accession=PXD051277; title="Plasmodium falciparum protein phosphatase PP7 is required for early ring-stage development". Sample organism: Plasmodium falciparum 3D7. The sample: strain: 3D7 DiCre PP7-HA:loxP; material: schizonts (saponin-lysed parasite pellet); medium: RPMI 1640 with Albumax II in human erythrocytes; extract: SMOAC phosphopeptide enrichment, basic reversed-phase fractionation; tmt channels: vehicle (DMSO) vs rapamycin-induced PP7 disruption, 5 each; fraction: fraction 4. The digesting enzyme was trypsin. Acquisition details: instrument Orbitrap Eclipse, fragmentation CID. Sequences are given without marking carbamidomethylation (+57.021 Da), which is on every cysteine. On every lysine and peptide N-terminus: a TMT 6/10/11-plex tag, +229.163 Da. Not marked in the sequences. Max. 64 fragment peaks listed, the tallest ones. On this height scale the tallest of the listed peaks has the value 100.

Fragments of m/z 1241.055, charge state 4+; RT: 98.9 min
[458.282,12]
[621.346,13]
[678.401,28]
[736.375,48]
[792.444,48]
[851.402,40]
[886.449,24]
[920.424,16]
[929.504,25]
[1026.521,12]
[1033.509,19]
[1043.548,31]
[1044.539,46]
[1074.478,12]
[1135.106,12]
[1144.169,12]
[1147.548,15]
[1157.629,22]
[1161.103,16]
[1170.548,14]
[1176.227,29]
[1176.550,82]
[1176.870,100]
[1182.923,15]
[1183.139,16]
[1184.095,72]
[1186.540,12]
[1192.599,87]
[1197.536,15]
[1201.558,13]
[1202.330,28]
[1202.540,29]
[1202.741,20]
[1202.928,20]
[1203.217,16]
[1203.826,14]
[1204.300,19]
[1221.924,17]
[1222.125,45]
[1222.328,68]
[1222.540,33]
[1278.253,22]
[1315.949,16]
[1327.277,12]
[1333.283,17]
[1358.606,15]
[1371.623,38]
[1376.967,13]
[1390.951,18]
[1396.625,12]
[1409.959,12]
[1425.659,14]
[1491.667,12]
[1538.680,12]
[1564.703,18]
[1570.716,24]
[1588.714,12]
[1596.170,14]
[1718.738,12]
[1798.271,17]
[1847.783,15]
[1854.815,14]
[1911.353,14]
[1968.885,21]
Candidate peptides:
- VEYDDS[Phospho]LNNYYEEEEEEEEKDNEEEIINHNSNTK at M+1 (prob. 55%)
- VEYDDS[Phospho]LNN[Deamidated]YYEEEEEEEEKDNEEEIINHNSNTK (prob. 15%)
- VEYDDS[Phospho]LNNYYEEEEEEEEKDNEEEIIN[Deamidated]HNSNTK (prob. 10%)
The 1 Da shift has two readings: isotope or deamidation.
Explained peaks (best match):
[458.282,12] <b_2>
[621.346,13] <b_3>
[678.401,28] <y_4>
[736.375,48] <b_4>
[792.444,48] <y_5>
[851.402,40] <b_5>
[886.449,24] <unassigned>
[920.424,16] <b_6-H3PO4>
[929.504,25] <y_6>
[1026.521,12] <y_7-NH3>
[1033.509,19] <b_7-H3PO4>
[1043.548,31] <y_7>
[1044.539,46] <unassigned>
[1074.478,12] <unassigned>
[1135.106,12] <unassigned>
[1144.169,12] <unassigned>
[1147.548,15] <b_8-H3PO4>
[1157.629,22] <unassigned>
[1161.103,16] <unassigned>
[1170.548,14] <unassigned>
[1176.227,29] <unassigned>
[1176.550,82] <unassigned>
[1176.870,100] <unassigned>
[1182.923,15] <unassigned>
[1183.139,16] <unassigned>
[1184.095,72] <unassigned>
[1186.540,12] <unassigned>
[1192.599,87] <unassigned>
[1197.536,15] <unassigned>
[1201.558,13] <unassigned>
[1202.330,28] <unassigned>
[1202.540,29] <unassigned>
[1202.741,20] <unassigned>
[1202.928,20] <unassigned>
[1203.217,16] <unassigned>
[1203.826,14] <unassigned>
[1204.300,19] <unassigned>
[1221.924,17] <unassigned>
[1222.125,45] <unassigned>
[1222.328,68] <unassigned>
[1222.540,33] <unassigned>
[1278.253,22] <unassigned>
[1315.949,16] <unassigned>
[1327.277,12] <unassigned>
[1333.283,17] <unassigned>
[1358.606,15] <unassigned>
[1371.623,38] <unassigned>
[1376.967,13] <unassigned>
[1390.951,18] <unassigned>
[1396.625,12] <unassigned>
[1409.959,12] <unassigned>
[1425.659,14] <unassigned>
[1491.667,12] <unassigned>
[1538.680,12] <unassigned>
[1564.703,18] <unassigned>
[1570.716,24] <unassigned>
[1588.714,12] <unassigned>
[1596.170,14] <unassigned>
[1718.738,12] <unassigned>
[1798.271,17] <unassigned>
[1847.783,15] <unassigned>
[1854.815,14] <unassigned>
[1911.353,14] <unassigned>
[1968.885,21] <unassigned>